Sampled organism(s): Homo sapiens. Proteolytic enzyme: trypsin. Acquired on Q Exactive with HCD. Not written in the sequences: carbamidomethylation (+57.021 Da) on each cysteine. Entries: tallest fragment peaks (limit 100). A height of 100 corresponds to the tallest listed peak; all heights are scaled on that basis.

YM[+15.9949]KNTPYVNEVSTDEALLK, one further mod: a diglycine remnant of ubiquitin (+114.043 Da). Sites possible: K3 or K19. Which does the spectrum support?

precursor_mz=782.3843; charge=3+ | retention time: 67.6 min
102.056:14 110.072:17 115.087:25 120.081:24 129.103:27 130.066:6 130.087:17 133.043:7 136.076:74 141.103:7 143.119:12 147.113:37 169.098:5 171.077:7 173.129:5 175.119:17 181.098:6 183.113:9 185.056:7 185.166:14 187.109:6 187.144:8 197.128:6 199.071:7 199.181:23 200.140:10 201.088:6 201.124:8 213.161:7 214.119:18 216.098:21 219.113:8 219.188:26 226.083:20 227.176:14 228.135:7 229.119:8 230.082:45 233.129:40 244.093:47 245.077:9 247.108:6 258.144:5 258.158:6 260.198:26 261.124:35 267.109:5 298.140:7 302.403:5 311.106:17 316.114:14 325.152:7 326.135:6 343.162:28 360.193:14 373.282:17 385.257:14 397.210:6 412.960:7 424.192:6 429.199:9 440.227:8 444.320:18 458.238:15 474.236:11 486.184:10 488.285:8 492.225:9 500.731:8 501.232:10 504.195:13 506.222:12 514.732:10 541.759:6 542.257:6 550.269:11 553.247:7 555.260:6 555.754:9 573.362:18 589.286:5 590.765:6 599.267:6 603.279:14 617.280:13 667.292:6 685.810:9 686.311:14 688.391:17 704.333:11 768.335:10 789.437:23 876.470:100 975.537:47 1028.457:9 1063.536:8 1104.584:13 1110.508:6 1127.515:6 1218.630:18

What is seen for y1 at 147.113, y8 at 876.470 and y9 at 975.537 fits K3 and does not fit K19. Modification site K3, peptide YM[+15.9949]K[+114.0429]NTPYVNEVSTDEALLK.

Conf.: confident
Peak annotations: imm(E) = 102.056; y1-H2O = 129.103; y1-NH3 = 130.087; imm(Y) = 136.076; y1 = 147.113; y3(2+) = 187.144; b2-CH4SO = 247.108; y2 = 260.198; b2 = 311.106; DEA internal = 316.114; VNE-H2O internal = 325.152; VNE internal = 343.162; PYV internal = 360.193; y3 = 373.282; b6-H2O(2+) = 424.192; DEAL internal = 429.199; K[+114.0429]NT-H2O internal = 440.227; y4 = 444.320; K[+114.0429]NT internal = 458.238; PYVN internal = 474.236; b7-NH3(2+) = 506.222; b7(2+) = 514.732; b3 = 553.247; b8-H2O(2+) = 555.260; b8-NH3(2+) = 555.754; y5 = 573.362; PYVNE internal = 603.279; b4 = 667.292; b10(2+) = 685.810; b10(2+) M+1 = 686.311; y6 = 688.391; b5 = 768.335; y7 = 789.437; y8 = 876.470; y9 = 975.537; b7 = 1028.457; y10 = 1104.584; b8-NH3 = 1110.508; b8 = 1127.515; y11 = 1218.630